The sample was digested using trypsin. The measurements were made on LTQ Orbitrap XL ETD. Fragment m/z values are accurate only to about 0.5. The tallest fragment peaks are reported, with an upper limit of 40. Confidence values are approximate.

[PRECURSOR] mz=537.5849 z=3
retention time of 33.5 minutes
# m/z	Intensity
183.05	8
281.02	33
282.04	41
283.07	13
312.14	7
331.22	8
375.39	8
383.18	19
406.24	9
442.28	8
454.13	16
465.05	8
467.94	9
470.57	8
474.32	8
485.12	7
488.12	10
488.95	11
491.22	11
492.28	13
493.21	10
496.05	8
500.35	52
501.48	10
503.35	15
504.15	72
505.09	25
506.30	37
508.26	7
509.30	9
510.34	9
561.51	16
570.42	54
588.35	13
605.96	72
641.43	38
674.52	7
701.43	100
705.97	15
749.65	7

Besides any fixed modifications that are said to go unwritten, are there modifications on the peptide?
No, none to report.

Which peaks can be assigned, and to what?
504.15 y4, 406.24 y7 2+, 506.30 y9 2+, 570.42 y10 2+, 605.96 y11 2+, 705.97 y13 2+, 561.51 y10-H2O 2+, 183.05 b2-H2O, 312.14 b3-H2O, 383.18 b4-H2O, 454.13 b5-H2O, 641.43 y5 or y12 2+, 505.09 y4 13C

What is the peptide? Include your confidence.
EAEAAQEALGHAEER (99%)

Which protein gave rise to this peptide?
BRCT domain-containing protein (TCDM_08492, V5BGQ7), residues 451 to 465.

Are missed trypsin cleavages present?
Zero.

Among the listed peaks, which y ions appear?
y4, y7, y9, y10, y11 and y13.

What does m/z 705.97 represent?
The signal at m/z 705.97 is annotated y13 2+: the last 13 residues (EAAQEALGHAEER), charge 2+.